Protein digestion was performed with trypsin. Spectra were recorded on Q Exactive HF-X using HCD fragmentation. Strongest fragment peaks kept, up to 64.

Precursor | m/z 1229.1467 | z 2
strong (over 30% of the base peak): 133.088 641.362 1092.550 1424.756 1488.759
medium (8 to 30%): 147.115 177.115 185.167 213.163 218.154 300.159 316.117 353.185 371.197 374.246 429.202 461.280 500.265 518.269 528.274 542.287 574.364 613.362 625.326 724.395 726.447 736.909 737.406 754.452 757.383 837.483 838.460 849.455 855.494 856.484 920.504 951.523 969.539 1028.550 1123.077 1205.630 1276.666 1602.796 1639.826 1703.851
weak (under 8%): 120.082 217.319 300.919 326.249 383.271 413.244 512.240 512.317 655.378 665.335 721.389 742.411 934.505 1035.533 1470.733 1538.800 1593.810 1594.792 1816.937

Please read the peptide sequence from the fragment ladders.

Given a precursor m/z of 1229.1467 and a charge of 2+, the neutral mass equals 2456.279 Da.

Series: y; read from: C-terminus; start: water plus a proton (19.018):
y1 147.115: +128.097 = K
y2 218.154: +71.039 = A
y? 374.246: +156.092 = a gap, perhaps R, or G + V
y? 461.280: +87.034 = S
y? 574.364: +113.084 = L/I
y? 849.455: +275.091 = a gap, perhaps M(+15.99) + Q
y? 920.504: +71.049 = A
y? 1035.533: +115.029 = D
y? 1092.550: +57.017 = G
y? 1205.630: +113.080 = L/I
y? 1276.666: +71.036 = A
y? 1488.759: +212.093 = a gap, perhaps D + P
y? 1602.796: +114.037 = N
y? 1703.851: +101.055 = T
y? 1816.937: +113.086 = L/I
Delta mass, final y ion to intact peptide (MH+): 640.35 = a gap, not read here

b series, N-terminal end first, starting from the mass of a proton (1.007):
b2 213.163: +212.156 = a gap, perhaps L/I + V
b3 326.249: +113.086 = L/I
b4 383.271: +57.022 = G
b5 512.317: +129.046 = E
b6 641.362: +129.045 = E
b7 754.452: +113.090 = L/I
b8 855.494: +101.042 = T
b9 969.539: +114.045 = N

Partial sequence: <gap 212.156>LGEELTN<gap 212.093>ALGDA<gap 275.091>LS<gap 156.092>AK. L is written for L/I.

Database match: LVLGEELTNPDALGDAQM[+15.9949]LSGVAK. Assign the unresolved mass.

LV accounts for the 212.156 gap (calc. 212.152).
PD accounts for the 212.093 gap (calc. 212.080).
QM[+15.9949] accounts for the 275.091 gap (calc. 275.094).
GV accounts for the 156.092 gap (calc. 156.090).
Whole peptide: calculated 2456.247 Da, measured 2456.279.

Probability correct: 0.99
Fragment assignments: y1 (147.115), a2 (185.167), b2 (213.163), y2 (218.154), internal LGE (300.159), internal GEE (316.117), b3 (326.249), y4 (374.246), b4 (383.271), internal LGEE (429.202), y5 (461.280), b5 (512.317), y6 (574.364), a6 (613.362), b6 (641.362), a7 (726.447), b7 (754.452), b8-H2O (837.483), y8 (849.455), b8 (855.494), y9 (920.504), b9-H2O (951.523), b9 (969.539), y11-CH4SO (1028.550), y10 (1035.533), y11 (1092.550), y22^2 (1123.077), y12 (1205.630), y13 (1276.666), y15-CH4SO (1424.756), y15-H2O (1470.733), y15 (1488.759), y16-CH4SO (1538.800), y16 (1602.796), y17 (1703.851), y18 (1816.937)